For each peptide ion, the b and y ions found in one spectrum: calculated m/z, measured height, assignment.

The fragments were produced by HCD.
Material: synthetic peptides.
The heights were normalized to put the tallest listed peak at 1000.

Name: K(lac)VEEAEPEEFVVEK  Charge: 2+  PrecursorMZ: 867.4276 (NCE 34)
x 147.1128; h 246; annotation y(1)
x 276.1554; h 136; annotation y(2)
x 300.1918; h 647; annotation b(2)
x 375.2238; h 238; annotation y(3)
x 429.2344; h 464; annotation b(3)
x 474.2922; h 218; annotation y(4)
x 558.2770; h 110; annotation b(4)
x 621.3607; h 238; annotation y(5)
x 976.4986; h 1000; annotation y(8)
x 1105.5411; h 214; annotation y(9)
x 1176.5782; h 219; annotation y(10)
x 1305.6208; h 194; annotation y(11)
x 1434.6635; h 463; annotation y(12)

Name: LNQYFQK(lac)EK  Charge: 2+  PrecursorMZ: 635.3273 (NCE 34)
x 147.1128; h 158; annotation y(1)
x 228.1343; h 386; annotation b(2)
x 276.1554; h 126; annotation y(2)
x 356.1928; h 229; annotation b(3)
x 376.2029; h 41; annotation y(5)^2+
x 457.7345; h 7; annotation y(6)^2+
x 476.2715; h 562; annotation y(3)
x 519.2562; h 37; annotation b(4)
x 604.3301; h 322; annotation y(4)
x 666.3246; h 10; annotation b(5)
x 751.3985; h 1000; annotation y(5)
x 914.4618; h 793; annotation y(6)
x 1042.5204; h 312; annotation y(7)
x 1156.5634; h 187; annotation y(8)

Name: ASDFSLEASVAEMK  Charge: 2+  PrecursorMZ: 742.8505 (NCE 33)
x 147.1128; h 230; annotation y(1)
x 159.0764; h 190; annotation b(2)
x 274.1034; h 731; annotation b(3)
x 278.1533; h 409; annotation y(2)
x 407.1959; h 227; annotation y(3)
x 421.1718; h 92; annotation b(4)
x 478.2330; h 573; annotation y(4)
x 508.2038; h 103; annotation b(5)
x 577.3014; h 180; annotation y(5)
x 621.2878; h 18; annotation b(6)
x 664.3334; h 507; annotation y(6)
x 735.3705; h 718; annotation y(7)
x 750.3304; h 31; annotation b(7)
x 864.4131; h 1000; annotation y(8)
x 977.4972; h 634; annotation y(9)
x 1064.5293; h 906; annotation y(10)
x 1211.5977; h 187; annotation y(11)
x 1326.6246; h 92; annotation y(12)

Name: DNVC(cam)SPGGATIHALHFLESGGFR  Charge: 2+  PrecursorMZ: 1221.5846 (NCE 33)
x 175.1190; h 316; annotation y(1)
x 230.0771; h 1000; annotation b(2)
x 329.1456; h 474; annotation b(3)
x 523.2623; h 394; annotation y(5)
x 576.2083; h 133; annotation b(5)
x 652.3049; h 215; annotation y(6)
x 685.8518; h 188; annotation y(12)^2+
x 765.3890; h 279; annotation y(7)
x 885.4577; h 84; annotation y(17)^2+
x 912.4574; h 510; annotation y(8)
x 933.9841; h 414; annotation y(18)^2+
x 977.5001; h 157; annotation y(19)^2+
x 1049.5164; h 687; annotation y(9)
x 1162.6003; h 510; annotation y(10)
x 1209.5317; h 157; annotation b(12)
x 1233.6375; h 528; annotation y(11)
x 1370.6964; h 555; annotation y(12)
x 1584.8281; h 117; annotation y(14)
x 1866.9609; h 394; annotation y(18)
x 1953.9929; h 141; annotation y(19)

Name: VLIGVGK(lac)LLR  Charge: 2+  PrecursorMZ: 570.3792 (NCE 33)
x 175.1190; h 87; annotation y(1)
x 213.1598; h 411; annotation b(2)
x 288.2030; h 37; annotation y(2)
x 326.2438; h 15; annotation b(3)
x 329.7159; h 6; annotation y(5)^2+
x 379.2502; h 26; annotation y(6)^2+
x 383.2653; h 39; annotation b(4)
x 401.2871; h 41; annotation y(3)
x 407.7609; h 11; annotation y(7)^2+
x 464.3029; h 48; annotation y(8)^2+
x 601.4032; h 35; annotation y(4)
x 658.4246; h 438; annotation y(5)
x 757.4930; h 131; annotation y(6)
x 814.5145; h 1000; annotation y(7)
x 927.5986; h 685; annotation y(8)
x 1040.6826; h 74; annotation y(9)

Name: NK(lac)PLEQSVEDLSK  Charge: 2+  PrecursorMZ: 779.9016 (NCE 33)
x 147.1128; h 31; annotation y(1)
x 234.1448; h 67; annotation y(2)
x 315.1663; h 624; annotation b(2)
x 347.2289; h 47; annotation y(3)
x 412.2191; h 40; annotation b(3)
x 453.2324; h 5; annotation y(8)^2+
x 462.2558; h 61; annotation y(4)
x 525.3031; h 8; annotation b(4)
x 574.2957; h 9; annotation y(10)^2+
x 591.2985; h 98; annotation y(5)
x 622.8221; h 143; annotation y(11)^2+
x 654.3457; h 35; annotation b(5)
x 690.3668; h 58; annotation y(6)
x 722.8801; h 35; annotation y(12)^2+
x 777.3989; h 148; annotation y(7)
x 905.4575; h 105; annotation y(8)
x 1034.5000; h 202; annotation y(9)
x 1147.5841; h 102; annotation y(10)
x 1244.6368; h 1000; annotation y(11)

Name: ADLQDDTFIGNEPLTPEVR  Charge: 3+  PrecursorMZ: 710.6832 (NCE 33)
x 175.1190; h 94; annotation y(1)
x 187.0713; h 34; annotation b(2)
x 250.6450; h 53; annotation y(4)^2+
x 274.1874; h 147; annotation y(2)
x 300.1554; h 49; annotation b(3)
x 403.2299; h 27; annotation y(3)
x 406.2372; h 145; annotation y(7)^2+
x 428.2140; h 35; annotation b(4)
x 500.2827; h 476; annotation y(4)
x 543.2409; h 32; annotation b(5)
x 601.3304; h 301; annotation y(5)
x 658.2679; h 24; annotation b(6)
x 714.4145; h 177; annotation y(6)
x 759.3156; h 49; annotation b(7)
x 811.4672; h 1000; annotation y(7)
x 906.3840; h 76; annotation b(8)
x 940.5098; h 72; annotation y(8)
x 1019.4680; h 31; annotation b(9)
x 1054.5527; h 35; annotation y(9)
x 1076.4895; h 13; annotation b(10)
x 1111.5742; h 129; annotation y(10)
x 1319.5750; h 18; annotation b(12)